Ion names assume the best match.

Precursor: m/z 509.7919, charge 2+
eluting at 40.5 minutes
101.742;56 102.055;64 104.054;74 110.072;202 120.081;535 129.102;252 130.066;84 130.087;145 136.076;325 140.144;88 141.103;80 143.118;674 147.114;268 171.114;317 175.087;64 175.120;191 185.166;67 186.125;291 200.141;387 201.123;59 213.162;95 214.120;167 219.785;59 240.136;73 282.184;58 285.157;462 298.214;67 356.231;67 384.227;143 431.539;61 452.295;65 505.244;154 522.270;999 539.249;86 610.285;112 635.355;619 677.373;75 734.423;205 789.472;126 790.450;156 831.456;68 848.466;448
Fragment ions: y1 175.120, y4 522.270, y5 635.355, y6 734.423, y7 848.466, b2 171.114, b3 285.157, b4 384.227, y4-NH3 505.244, a2 143.118, a4 356.231, VL-CO internal 185.166, NV-CO internal 186.125, VL internal 213.162, NV internal 214.120, Imm-Y 136.076
Peptide candidates:
#1 GINVLPSYR (99%)
Share of listed intensity explained: 61%; Source protein: Ribosome assembly protein RSM22, mitochondrial (RSM22, P36056); Residues: 39-47; Taxon: Saccharomyces cerevisiae; Measured neutral mass: 1017.569 Da

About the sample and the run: Source organism: Saccharomyces cerevisiae. The sample: material: mitochondria; genotype: wild type; method: Orbitrap Exploris 480, DDA positive mode. The digest was prepared with trypsin. Fragmentation: HCD.